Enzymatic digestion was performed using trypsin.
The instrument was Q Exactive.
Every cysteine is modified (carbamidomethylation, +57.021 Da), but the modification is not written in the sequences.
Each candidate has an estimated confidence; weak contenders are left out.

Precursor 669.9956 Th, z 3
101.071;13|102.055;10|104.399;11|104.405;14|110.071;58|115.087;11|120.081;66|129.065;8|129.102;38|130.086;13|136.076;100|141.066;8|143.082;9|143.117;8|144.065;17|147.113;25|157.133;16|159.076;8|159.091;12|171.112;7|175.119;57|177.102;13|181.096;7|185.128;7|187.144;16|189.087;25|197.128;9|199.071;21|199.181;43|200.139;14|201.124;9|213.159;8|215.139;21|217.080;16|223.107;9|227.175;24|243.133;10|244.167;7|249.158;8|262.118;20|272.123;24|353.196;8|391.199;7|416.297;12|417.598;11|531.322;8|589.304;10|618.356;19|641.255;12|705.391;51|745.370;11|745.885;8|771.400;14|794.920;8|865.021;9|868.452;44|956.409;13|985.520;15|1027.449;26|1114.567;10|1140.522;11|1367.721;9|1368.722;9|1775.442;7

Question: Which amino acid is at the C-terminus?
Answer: Arginine, i.e. R.

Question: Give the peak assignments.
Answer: 175.119 = y1 +R; 416.297 = y3 +LK; 531.322 = y4 +D; 618.356 = y5 +S; 705.391 = y6 +S; 353.196 = y6²⁺; 868.452 = y7 +Y; 1367.721 = y12; 217.080 = b2 +DT; 641.255 = b6; 956.409 = b9 +PFA; 1027.449 = b10 +A; 1140.522 = b11 +L; 200.139 = y3-NH3²⁺; 199.071 = b2-H2O; 189.087 = a2; 115.087 = internal AA-CO; 141.066 = internal AS-H2O; 143.082 = internal AA; 157.133 = internal AL-CO; 159.076 = internal AS; 185.128 = internal AL; 102.055 = imm. E; 110.071 = imm. H; 120.081 = imm. F; 136.076 = imm. Y; 1368.722 = y12+i

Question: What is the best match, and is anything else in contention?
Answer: DTASEHPFAALYSSDLKR, confident

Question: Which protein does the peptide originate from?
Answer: Histidine phosphatase superfamily (Branch 1) (L490_1223, A0ABR4R7R8), residues 45 to 62.

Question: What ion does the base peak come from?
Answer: It is imm. Y at m/z 136.076: the immonium ion of tyrosine.

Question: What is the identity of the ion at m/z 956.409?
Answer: The peak at m/z 956.409 is the ion b9, which here means the first 9 residues (DTASEHPFA), charge 1+.

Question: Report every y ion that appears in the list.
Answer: y1, y3, y4, y5, y6, y7 and y12.